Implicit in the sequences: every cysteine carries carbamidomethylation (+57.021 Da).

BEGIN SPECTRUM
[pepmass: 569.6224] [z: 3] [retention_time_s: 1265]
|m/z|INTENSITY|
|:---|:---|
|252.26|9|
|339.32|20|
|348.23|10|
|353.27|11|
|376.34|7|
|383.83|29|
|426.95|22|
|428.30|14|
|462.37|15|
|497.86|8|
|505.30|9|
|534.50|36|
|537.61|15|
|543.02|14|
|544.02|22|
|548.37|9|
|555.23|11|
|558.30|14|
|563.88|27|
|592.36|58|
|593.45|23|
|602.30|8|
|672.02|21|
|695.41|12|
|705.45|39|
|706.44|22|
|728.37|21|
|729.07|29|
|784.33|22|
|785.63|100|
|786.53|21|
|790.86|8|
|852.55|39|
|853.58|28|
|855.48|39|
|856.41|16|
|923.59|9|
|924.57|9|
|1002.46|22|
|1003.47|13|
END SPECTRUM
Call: HNICTSAAFISETKK
Match confidence: almost certain
Modified residues: only the fixed ones
Molecular formula: C73H119N21O24S
Calculated monoisotopic mass: 1705.8458 Da
Backbone bonds with an ion: 10 of 14
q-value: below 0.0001
From protein: Endolytic murein transglycosylase (mltG, A0AAC9W284)
Location: 282-296
Explained peaks:
- y(3), 376.34
- y(4), 505.30
- y(5), 592.36
- y(6), 705.45
- y(6)++, 353.27
- y(7), 852.55
- y(7)++, 426.95
- y(8), 923.59
- y(8)++, 462.37
- y(9)++, 497.86
- y(12)++, 672.02
- y(13)++, 728.37
- y(14)++, 785.63
- b(2), 252.26
- b(7), 784.33
- b(8), 855.48
- b(8)++, 428.30
- b(9), 1002.46
- b(10)++, 558.30
- b(3)-NH3, 348.23
- b(6)-H2O, 695.41
- b(7)-H2O++, 383.83
- prec-H2O+++, 563.88
- y(5) isotope, 593.45
- y(6) isotope, 706.44
- b(8) isotope, 856.41
- b(9) isotope, 1003.47

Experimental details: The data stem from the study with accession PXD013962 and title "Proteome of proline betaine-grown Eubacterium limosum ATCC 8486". Species: Eubacterium limosum. Sample conditions: strain: ATCC 8486; material: cells; medium: defined medium with 50 mM proline betaine; treatment: growth substrate proline betaine. Digestion of the proteins employed trypsin. Which instrument? Orbitrap Fusion. MS2 resolution: low (0.5 m/z tolerance).